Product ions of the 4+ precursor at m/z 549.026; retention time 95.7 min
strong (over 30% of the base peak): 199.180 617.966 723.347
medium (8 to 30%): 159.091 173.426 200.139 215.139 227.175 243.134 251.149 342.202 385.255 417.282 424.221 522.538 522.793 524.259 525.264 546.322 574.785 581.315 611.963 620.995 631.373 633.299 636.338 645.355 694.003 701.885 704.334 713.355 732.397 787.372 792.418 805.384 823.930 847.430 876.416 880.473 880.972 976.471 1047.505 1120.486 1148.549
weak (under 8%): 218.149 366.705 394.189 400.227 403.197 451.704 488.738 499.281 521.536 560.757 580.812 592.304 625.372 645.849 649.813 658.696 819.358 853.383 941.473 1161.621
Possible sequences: {"ILDPRDTYATAEDWEAKAK": "firm"}
Modified residues: none
Molecular formula: C97H149N25O33
Explained intensity: 46%
Source protein: Phosphoenolpyruvate carboxykinase (ATP) (pckA, C0D045)
Position in protein: 487-505
Organism: [Clostridium] asparagiforme
Order not fixed by the main ion series: P4-A9, A16-K17, A18-K19
Peak labels: 617.966 = y16^3+ | 199.180 = a2 | 847.430 = y7 | 976.471 = y8 | 732.397 = y6 | 704.334 = int. PRDTYA | 227.175 = b2 | 546.322 = y5 | 417.282 = y4 | 633.299 = int. PRDTY | 342.202 = b3 | 1047.505 = y9 | 694.003 = y18^3+ | 424.221 = y7^2+ | 524.259 = y9^2+ | 159.091 = immonium W | 1148.549 = y10 | 574.785 = y10^2+ | 200.139 = y2-H2O | 218.149 = y2 | 488.738 = y8^2+ | 366.705 = y6^2+

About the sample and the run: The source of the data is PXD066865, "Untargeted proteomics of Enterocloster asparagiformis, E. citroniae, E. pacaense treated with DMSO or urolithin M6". Peptides were produced with trypsin as the protease. For these measurements the instrument was Orbitrap Fusion.